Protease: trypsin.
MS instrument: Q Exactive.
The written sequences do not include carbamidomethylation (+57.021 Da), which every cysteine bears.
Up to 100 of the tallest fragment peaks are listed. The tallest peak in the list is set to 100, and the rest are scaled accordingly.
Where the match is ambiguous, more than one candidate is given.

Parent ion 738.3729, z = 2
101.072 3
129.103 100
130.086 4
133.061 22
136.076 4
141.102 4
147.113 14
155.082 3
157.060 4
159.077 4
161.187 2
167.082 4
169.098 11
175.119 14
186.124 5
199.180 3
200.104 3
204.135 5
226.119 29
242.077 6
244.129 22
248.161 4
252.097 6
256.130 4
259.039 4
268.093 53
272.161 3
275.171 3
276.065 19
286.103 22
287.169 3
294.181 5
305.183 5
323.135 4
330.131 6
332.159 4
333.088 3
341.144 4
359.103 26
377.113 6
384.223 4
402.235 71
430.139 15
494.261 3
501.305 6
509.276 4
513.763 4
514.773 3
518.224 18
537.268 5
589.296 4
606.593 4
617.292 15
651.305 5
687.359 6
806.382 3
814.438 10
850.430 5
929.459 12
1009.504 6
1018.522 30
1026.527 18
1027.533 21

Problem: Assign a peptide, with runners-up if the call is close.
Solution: VDDKPAYGEVPGTK
Certainty: very high, 99%

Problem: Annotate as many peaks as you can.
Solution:
147.113	y1
248.161	y2
305.183	y3
402.235	y4
501.305	y5
687.359	y7
850.430	y8
1018.522	y10
330.131	b3
129.103	y1-H2O
130.086	y1-NH3
287.169	y3-H2O
384.223	y4-H2O
537.268	b5-H2O
256.130	internal PGT
332.159	internal PAY
518.224	internal PAYGE
617.292	internal PAYGEV
136.076	Y immonium

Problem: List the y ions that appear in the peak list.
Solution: y1, y2, y3, y4, y5, y7, y8 and y10.

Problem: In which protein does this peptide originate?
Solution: Uncharacterized protein (NCU02809, Q7SEK5), residues 55 to 68.

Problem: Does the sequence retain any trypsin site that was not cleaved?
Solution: No site was missed.